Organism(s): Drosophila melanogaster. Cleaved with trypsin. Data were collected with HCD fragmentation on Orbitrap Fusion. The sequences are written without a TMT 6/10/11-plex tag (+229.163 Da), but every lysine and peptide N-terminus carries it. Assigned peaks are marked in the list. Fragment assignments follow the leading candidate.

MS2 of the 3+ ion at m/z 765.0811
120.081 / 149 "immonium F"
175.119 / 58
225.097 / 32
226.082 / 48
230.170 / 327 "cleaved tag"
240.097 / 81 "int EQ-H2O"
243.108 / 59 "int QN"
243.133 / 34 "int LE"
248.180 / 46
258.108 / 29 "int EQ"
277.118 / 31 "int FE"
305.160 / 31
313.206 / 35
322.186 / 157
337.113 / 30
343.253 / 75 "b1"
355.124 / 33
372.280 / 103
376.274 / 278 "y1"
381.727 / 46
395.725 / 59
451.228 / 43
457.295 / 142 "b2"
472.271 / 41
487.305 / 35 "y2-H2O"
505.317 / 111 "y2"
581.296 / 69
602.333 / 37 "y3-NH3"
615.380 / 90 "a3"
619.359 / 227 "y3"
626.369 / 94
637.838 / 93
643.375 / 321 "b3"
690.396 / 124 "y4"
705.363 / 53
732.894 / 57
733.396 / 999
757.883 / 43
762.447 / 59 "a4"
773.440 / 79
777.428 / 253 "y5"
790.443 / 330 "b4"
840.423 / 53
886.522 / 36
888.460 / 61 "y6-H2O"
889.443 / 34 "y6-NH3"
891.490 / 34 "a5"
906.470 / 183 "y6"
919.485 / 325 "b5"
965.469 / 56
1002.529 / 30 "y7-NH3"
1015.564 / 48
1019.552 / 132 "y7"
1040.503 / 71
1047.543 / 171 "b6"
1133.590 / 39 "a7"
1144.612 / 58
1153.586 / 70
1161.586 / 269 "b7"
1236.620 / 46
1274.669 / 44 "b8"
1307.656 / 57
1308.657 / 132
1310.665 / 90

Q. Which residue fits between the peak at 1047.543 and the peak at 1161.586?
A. The match is asparagine (N): gap 114.043, residue mass 114.043.

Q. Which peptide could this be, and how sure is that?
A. {"LNWFEQNLLESANEK": "very strong"}

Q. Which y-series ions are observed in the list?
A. y1, y2, y3, y4, y5, y6 and y7.

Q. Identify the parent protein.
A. MIP05618p (Sytalpha, C0HDP4), residues 53 to 67.

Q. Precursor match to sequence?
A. The computed m/z is 765.0791; the error is therefore +2.6 ppm.

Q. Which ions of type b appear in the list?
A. b1, b2, b3, b4, b5, b6, b7 and b8.